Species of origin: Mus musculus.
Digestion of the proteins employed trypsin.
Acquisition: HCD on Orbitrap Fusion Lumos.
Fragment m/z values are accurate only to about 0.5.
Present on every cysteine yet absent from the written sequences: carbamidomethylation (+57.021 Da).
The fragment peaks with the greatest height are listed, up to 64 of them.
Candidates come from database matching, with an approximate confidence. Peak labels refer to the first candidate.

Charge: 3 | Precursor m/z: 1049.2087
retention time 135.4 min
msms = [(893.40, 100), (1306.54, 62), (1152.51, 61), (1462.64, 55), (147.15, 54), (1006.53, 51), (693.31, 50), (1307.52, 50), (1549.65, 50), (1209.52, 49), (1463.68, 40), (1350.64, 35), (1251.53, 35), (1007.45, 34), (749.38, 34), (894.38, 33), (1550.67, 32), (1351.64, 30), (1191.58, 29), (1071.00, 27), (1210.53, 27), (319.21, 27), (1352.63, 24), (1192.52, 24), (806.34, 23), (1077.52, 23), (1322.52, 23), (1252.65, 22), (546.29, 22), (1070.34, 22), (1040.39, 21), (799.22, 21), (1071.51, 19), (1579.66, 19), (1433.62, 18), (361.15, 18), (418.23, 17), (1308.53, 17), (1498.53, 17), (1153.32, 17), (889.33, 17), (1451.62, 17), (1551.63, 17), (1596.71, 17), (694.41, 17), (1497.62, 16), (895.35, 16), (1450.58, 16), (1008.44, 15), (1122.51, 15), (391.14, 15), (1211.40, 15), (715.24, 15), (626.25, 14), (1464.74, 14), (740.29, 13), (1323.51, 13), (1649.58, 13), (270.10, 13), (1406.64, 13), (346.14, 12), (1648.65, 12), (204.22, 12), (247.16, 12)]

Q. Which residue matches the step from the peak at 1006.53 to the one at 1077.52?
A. Observed difference: 70.99. Matching residue: alanine (A). Residue mass: 71.04.

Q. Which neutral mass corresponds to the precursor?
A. Neutral mass: 3144.604 Da; formula: (m/z − 1.00728) × 3.

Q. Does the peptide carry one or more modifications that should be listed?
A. Yes, the peptide has oxidation on M14.

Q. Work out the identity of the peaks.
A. 893.40 = y8+ | 1306.54 = y12+ | 1152.51 = b11+ | 1462.64 = y14+ | 147.15 = y1+ | 1006.53 = y9+ | 693.31 = y6+ | 1307.52 = y12+ isotope | 1549.65 = y15+ | 1463.68 = y14+ isotope | 1350.64 = b13+ | 1251.53 = b12+ | 1007.45 = y9+ isotope | 749.38 = b14++ | 894.38 = y8+ isotope | 1550.67 = y15+ isotope | 1351.64 = b13+ isotope | 1191.58 = y11+ | 1071.00 = b21++ | 319.21 = y3+ | 1192.52 = y11+ isotope | 806.34 = y7+ | 1077.52 = y10+ | 1252.65 = b12+ isotope | 546.29 = y5+ | 799.22 = b7+ or b15++ | 418.23 = y4+ | 1498.53 = b14+ isotope | 1153.32 = b11+ isotope | 889.33 = y17-H2O++ | 1596.71 = b15+ | 694.41 = y6+ isotope | 1497.62 = b14+ | 626.25 = b12++ | 1649.58 = y16+ isotope | 270.10 = b3-H2O+ | 1648.65 = y16+

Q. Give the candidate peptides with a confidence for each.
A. ISSVQFHPGAQVVM(+15.99)VSGVDNAISLFQVDGK - near certain, 99%

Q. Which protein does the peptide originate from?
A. U3 small nucleolar RNA-associated protein 18 homolog (Utp18, Q5SSI6), residues 250 to 279.

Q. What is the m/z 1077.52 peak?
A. m/z 1077.52, ion y10+, the last 10 residues (AISLFQVDGK), charge 1+.

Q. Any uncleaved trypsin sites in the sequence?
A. Missed sites: 0.